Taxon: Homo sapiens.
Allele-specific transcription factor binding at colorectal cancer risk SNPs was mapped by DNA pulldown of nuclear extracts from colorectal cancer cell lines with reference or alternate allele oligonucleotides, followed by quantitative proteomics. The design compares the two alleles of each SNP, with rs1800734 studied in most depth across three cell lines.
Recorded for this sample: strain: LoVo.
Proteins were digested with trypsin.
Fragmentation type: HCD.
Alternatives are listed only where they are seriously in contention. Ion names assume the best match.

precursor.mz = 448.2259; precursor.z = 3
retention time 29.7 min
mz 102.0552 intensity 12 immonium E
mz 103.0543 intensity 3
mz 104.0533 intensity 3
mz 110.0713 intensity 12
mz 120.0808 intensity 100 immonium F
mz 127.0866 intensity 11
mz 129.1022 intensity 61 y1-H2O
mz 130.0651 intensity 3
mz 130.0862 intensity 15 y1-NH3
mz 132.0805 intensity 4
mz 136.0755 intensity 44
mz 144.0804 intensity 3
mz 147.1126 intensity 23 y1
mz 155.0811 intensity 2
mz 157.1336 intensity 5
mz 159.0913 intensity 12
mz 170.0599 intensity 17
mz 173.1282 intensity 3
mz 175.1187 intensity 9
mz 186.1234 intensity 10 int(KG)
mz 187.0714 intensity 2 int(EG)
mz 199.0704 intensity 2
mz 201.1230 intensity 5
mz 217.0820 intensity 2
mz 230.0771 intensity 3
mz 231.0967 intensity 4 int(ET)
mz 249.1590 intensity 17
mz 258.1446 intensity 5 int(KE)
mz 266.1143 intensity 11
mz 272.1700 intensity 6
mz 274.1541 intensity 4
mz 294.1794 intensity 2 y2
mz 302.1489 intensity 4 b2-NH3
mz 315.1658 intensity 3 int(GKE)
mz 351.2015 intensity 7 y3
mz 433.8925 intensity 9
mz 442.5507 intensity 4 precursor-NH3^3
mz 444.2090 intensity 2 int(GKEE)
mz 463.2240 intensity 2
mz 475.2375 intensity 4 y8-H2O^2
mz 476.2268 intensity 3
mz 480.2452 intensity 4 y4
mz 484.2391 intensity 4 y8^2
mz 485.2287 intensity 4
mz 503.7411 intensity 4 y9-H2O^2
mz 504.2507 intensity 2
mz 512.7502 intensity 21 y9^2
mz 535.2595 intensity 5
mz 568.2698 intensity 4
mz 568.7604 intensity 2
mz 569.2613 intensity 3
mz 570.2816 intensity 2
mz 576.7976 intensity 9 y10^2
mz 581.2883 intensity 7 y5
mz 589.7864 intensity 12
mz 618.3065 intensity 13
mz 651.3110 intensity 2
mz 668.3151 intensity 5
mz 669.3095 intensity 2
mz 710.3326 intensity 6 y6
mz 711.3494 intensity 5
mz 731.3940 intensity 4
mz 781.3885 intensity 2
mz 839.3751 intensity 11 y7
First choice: [Carbamyl]-FKGKEETEGFK
Probability: 99%
Other contenders: nothing close
Modified residues: carbamylation on the N-terminus; Chemical formula: C60H91N15O20; Mass error: -0.5 ppm; Intensity explained: 55%; Bond coverage: 10 of 10; Protein's organism: Homo sapiens; Precursor neutral mass: 1341.656 Da; Order not fixed by the main ion series: none